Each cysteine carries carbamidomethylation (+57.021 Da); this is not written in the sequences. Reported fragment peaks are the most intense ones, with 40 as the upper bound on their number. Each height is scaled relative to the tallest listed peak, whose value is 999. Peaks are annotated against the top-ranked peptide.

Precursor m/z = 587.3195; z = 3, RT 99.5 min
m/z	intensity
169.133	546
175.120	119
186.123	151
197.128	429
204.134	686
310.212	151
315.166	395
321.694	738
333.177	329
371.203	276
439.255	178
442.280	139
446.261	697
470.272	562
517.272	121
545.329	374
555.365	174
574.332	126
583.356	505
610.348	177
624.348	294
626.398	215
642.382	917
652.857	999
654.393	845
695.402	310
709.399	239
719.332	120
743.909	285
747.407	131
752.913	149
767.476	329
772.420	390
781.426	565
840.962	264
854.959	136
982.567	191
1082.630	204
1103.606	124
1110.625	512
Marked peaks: y14-H2O++ at 772.420, y13++ at 752.913, y5 at 574.332, y1 at 175.120
Peptide call: VVGEHIGLAFYTLGQR
Confidence: uncertain, 60%
Alternatives: anything else [uncertain, 40%]
Neutral mass: 1758.937 Da

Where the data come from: Biological source: Cupriavidus metallidurans CH34. The sample: medium: Tris-buffered mineral salt medium with sodium gluconate. Enzymatic digestion was performed using trypsin. Precursors were fragmented using HCD; instrument: Orbitrap Exploris 480.